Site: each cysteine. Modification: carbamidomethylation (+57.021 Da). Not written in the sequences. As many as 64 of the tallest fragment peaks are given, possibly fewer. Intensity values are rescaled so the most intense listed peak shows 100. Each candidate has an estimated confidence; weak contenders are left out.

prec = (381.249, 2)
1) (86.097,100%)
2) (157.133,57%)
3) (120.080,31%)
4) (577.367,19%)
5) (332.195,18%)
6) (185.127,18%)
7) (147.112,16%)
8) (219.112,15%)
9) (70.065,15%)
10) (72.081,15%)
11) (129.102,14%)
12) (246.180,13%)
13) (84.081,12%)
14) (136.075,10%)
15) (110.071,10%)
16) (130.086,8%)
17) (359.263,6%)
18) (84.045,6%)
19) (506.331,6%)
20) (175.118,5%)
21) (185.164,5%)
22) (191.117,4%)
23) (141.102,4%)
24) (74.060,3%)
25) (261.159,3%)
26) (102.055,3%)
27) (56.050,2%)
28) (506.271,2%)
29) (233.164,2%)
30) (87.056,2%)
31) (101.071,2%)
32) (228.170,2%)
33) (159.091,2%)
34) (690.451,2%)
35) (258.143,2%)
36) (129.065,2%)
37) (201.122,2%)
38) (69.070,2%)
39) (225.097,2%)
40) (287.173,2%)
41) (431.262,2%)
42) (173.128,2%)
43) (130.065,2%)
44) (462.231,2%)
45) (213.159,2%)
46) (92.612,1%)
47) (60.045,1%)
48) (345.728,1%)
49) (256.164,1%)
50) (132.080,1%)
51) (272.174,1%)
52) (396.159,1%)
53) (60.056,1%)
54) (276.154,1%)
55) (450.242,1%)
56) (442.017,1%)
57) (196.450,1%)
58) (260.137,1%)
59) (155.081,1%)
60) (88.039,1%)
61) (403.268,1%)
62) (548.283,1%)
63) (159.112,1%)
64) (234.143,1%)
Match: ALAFLVK [99%]
Modifications: none
Elemental formula: C38H64N8O8
Explained intensity: 78%
Organism: Sparus aurata
Precursor neutral mass: 760.483 Da
Peaks accounted for: y1 = 147.112; y2 = 246.180; y3 = 359.263; y4 = 506.331; y5 = 577.367; y6 = 690.451; y6 2+ = 345.728; b2 = 185.127; b3 = 256.164; y1-H2O = 129.102; y1-NH3 = 130.086; a2 = 157.133; a3 = 228.170; internal LV-CO = 185.164; internal AF-CO = 191.117; internal LV = 213.159; internal AF = 219.112; internal FL-CO = 233.164; internal FL = 261.159; internal LAF = 332.195; internal AFLV = 431.262; imm V = 72.081; imm K-NH3 = 84.081; imm L/I = 86.097; imm F = 120.080

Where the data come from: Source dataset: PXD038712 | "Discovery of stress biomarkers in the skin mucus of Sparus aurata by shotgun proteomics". Sample: Sparus aurata. The sample: material: skin mucus; treatment: hypoxia. Digestion of the proteins employed trypsin. Data acquired on Q Exactive.